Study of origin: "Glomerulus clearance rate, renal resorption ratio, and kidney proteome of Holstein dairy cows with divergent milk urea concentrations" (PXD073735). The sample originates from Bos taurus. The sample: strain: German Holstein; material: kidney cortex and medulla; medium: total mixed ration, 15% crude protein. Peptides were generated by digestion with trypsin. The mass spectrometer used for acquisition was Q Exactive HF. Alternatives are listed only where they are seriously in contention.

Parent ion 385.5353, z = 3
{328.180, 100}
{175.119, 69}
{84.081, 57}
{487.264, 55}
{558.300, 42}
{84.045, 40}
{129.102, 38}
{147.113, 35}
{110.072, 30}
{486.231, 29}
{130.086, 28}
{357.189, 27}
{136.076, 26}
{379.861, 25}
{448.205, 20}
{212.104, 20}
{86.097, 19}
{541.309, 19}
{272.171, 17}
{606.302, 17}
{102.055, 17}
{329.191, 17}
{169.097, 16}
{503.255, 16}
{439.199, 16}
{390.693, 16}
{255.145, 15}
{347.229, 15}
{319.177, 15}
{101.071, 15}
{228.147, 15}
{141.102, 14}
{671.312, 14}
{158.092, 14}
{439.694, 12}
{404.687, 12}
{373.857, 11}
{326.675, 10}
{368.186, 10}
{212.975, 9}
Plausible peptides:
  RAEEQGHSLK: almost certain, 99%
Formula: C47H79N17O17 | Mass error: +0.1 ppm | Share of listed intensity explained: 51% | Protein: Sodium/nucleoside cotransporter (SLC28A2, F1N428) | Organism: Bos taurus | Observed mass: 1153.584 Da
Peaks accounted for:
{328.180, 100} ?
{175.119, 69} ?
{84.081, 57} K-NH3 immonium
{487.264, 55} ?
{558.300, 42} ?
{84.045, 40} E-H2O immonium
{129.102, 38} y1-H2O+
{147.113, 35} y1+
{110.072, 30} H immonium
{486.231, 29} b4+
{130.086, 28} y1-NH3+
{357.189, 27} b3+
{136.076, 26} ?
{379.861, 25} precursor-NH3+++
{448.205, 20} b8++
{212.104, 20} ?
{86.097, 19} L/I immonium
{541.309, 19} y5+
{272.171, 17} ?
{606.302, 17} ?
{102.055, 17} E immonium
{329.191, 17} a3+
{169.097, 16} ?
{503.255, 16} ?
{439.199, 16} b8-H2O++
{390.693, 16} ?
{255.145, 15} ?
{347.229, 15} y3+
{319.177, 15} ?
{101.071, 15} Q immonium
{228.147, 15} b2+
{141.102, 14} ?
{671.312, 14} b6+
{158.092, 14} ?
{439.694, 12} b8-NH3++
{404.687, 12} b7++
{373.857, 11} ?
{326.675, 10} y6-NH3++
{368.186, 10} ?
{212.975, 9} ?